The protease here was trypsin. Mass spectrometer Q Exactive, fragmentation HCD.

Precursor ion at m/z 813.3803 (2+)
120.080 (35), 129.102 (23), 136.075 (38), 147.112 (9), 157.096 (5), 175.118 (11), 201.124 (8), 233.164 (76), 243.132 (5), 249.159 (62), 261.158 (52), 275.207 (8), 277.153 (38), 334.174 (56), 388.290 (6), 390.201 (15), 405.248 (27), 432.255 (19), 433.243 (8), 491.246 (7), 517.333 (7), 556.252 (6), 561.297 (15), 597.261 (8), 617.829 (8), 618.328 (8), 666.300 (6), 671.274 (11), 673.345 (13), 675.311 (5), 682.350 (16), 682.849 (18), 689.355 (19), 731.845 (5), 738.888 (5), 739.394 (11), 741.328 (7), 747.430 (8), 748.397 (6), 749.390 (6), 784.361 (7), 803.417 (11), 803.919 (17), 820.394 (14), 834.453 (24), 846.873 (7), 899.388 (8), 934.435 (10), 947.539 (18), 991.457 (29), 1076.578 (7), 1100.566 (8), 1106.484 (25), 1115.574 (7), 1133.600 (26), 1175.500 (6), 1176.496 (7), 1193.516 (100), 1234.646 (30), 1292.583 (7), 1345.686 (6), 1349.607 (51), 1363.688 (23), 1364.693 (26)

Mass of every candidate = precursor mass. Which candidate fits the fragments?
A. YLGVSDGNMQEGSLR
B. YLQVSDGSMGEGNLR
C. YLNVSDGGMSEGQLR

A, YLGVSDGNMQEGSLR. b and y ions with a match: 17 for A, 5 for B and 8 for C.

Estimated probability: 0.99
Identified fragments:
- 1193.516: y11
- 249.159: a2
- 334.174: b3
- 1349.607: y13
- 277.153: b2
- 136.075: Y immonium
- 991.457: y9
- 405.248: a4
- 1106.484: y10
- 129.102: internal GV-CO
- 432.255: y4
- 689.355: y6
- 561.297: y5
- 820.394: y7
- 175.118: y1
- 934.435: y8
- 597.261: y11^2+
- 201.124: internal SL
- 433.243: b4
- 1292.583: y12
- 1176.496: b11-H2O
- 666.300: y13-H2O^2+
- 1175.500: y11-H2O
- 675.311: y13^2+
- 157.096: internal GV
- 731.845: y14^2+
Apparently also in the isolation window: FLETGELSTEELKK, charge 2, m/z 812.43; its peaks: y1 147.112, b2 261.158, y2 275.207, y3 388.290, b3 390.201, b4 491.246, y4 517.333, y7 834.453, y8 947.539, y9 1076.578, y10 1133.600, y11 1234.646, y12 1363.688